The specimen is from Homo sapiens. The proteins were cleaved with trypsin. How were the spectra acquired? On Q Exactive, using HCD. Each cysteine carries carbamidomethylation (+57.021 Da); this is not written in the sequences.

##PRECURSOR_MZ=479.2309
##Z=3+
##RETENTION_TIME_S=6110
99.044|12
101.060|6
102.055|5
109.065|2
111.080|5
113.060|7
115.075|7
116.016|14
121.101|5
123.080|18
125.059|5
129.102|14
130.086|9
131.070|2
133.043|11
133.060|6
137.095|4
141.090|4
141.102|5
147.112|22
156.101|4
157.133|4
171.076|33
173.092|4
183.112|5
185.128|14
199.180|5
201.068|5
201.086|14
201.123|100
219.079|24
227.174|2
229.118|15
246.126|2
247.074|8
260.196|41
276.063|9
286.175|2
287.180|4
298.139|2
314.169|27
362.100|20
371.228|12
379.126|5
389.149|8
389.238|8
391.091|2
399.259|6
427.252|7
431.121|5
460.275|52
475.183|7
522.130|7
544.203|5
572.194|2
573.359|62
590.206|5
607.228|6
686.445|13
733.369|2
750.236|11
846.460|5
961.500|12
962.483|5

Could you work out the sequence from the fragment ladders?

Precursor record: m/z 479.2309 | charge 3+ | neutral mass 1434.671 Da.

y ladder from the C-terminus, baseline water + proton = 19.018:
y1 147.112: +128.094 = K
y2 260.196: +113.084 = L/I
y3 389.238: +129.042 = E
y4 460.275: +71.037 = A
y5 573.359: +113.084 = L/I
y6 686.445: +113.086 = L/I
y8 961.500: +275.055 = a gap, perhaps C(+57.02) + D
Step from the last y ion to MH+: 474.18 = a stretch that the mass alone does not identify

We read the b series from the N-terminus, starting from a proton (1.007):
b2 229.118: +228.111 = a gap, perhaps D + L/I, or E + V, or M + P
b4 475.183: +246.065 = a gap, perhaps D + M
b5 590.206: +115.023 = D
b6 750.236: +160.030 = C(+57.02)

Reading, N- to C-terminus: [gap 228.111][gap 246.065]DCLLAELK (unresolved stretches are given as masses). Read L as L or I.

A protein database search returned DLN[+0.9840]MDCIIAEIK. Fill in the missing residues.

228.111 Da is DL, whose residues add up to 228.111.
246.065 Da is N[+0.9840]M, whose residues add up to 246.067.
Whole peptide: calculated 1434.673 Da, measured 1434.671.

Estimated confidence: probable, 95%
Fragment assignments:
mz,ion
102.055,imm E
129.102,y1-H2O
130.086,y1-NH3
133.043,imm C(cam)
147.112,y1
157.133,int IA-CO
173.092,int AE-CO
185.128,int IA
199.180,int II-CO
201.086,int AE
201.123,a2
219.079,int N[+0.9840]M-CO
227.174,int II
229.118,b2
247.074,int N[+0.9840]M
260.196,y2
276.063,int DC
287.180,y5++
314.169,int IAE
362.100,int N[+0.9840]MD
371.228,y3-H2O
389.149,int DCI
389.238,y3
427.252,int IIAE
460.275,y4
475.183,b4
522.130,int N[+0.9840]MDC
572.194,b5-H2O
573.359,y5
590.206,b5
686.445,y6
750.236,b6
961.500,y8